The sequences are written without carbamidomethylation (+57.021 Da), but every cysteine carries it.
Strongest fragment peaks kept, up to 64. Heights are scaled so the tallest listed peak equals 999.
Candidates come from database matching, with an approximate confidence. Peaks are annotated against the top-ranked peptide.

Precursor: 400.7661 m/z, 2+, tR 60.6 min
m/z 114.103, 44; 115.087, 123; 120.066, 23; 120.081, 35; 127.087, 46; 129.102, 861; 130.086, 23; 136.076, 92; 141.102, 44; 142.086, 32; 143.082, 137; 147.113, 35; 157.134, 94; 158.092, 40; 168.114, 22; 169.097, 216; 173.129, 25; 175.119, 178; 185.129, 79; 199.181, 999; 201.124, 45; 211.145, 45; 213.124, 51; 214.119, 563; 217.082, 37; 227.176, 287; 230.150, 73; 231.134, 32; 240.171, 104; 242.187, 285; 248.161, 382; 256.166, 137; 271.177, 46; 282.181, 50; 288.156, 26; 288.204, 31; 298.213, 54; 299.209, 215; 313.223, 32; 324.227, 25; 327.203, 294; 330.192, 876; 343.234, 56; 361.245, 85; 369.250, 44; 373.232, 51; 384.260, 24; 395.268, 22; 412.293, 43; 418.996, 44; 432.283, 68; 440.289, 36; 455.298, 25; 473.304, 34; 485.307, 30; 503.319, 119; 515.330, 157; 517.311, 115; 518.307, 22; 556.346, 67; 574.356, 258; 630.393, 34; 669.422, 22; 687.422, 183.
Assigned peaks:
120.066 → y1
248.161 → y2
361.245 → y3
432.283 → y4
503.319 → y5
574.356 → y6
227.176 → b2
298.213 → b3
369.250 → b4
440.289 → b5
230.150 → y2-H2O
231.134 → y2-NH3
343.234 → y3-H2O
485.307 → y5-H2O
556.346 → y6-H2O
199.181 → a2
412.293 → a5
214.119 → AAA internal
256.166 → LAA internal
313.223 → ALK internal
327.203 → LAAA internal
384.260 → AALK internal
Likeliest peptide: LLAAALKT
How sure: 99%
Theoretical neutral mass: 799.5167 Da; Error: +1.1 ppm; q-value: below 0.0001; Protein: Conserved protein (Rv2683, I6X540); Precursor neutral mass: 799.518 Da

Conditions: Sample origin: Mycobacterium tuberculosis H37Rv. The digesting enzyme was trypsin. Data acquired on Orbitrap Eclipse.